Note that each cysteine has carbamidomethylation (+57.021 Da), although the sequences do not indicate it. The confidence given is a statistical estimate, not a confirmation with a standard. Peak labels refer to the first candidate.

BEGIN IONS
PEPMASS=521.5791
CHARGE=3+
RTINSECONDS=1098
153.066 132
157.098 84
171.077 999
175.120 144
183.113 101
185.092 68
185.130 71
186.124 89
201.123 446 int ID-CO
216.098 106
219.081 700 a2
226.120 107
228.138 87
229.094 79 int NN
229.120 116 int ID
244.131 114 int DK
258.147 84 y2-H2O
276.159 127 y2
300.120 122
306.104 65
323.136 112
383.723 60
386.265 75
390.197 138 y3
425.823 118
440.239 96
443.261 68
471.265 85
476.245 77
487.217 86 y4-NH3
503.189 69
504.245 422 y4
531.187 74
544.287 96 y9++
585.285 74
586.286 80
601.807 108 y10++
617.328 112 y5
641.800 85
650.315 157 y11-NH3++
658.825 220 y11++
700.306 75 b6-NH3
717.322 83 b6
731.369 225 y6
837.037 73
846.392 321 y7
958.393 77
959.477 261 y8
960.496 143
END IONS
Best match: DMNDKIDNINNEK
Certainty: very high
Explained intensity: 53%
Cleavages seen: 10 of 12
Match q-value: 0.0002
Observed mass: 1561.715 Da

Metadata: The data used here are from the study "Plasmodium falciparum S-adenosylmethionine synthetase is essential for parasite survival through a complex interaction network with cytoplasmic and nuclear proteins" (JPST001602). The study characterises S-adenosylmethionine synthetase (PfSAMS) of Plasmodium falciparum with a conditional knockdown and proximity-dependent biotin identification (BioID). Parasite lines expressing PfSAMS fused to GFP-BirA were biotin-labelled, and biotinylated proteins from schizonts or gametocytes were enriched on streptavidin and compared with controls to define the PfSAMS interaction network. Sample details: organism: Plasmodium falciparum; strain: NF54; extract: streptavidin pull-down of biotinylated proteins; method: nanoLC-MS/MS Orbitrap Exploris 480 DDA positive mode. Digest: trypsin. MS/MS fragmentation: HCD.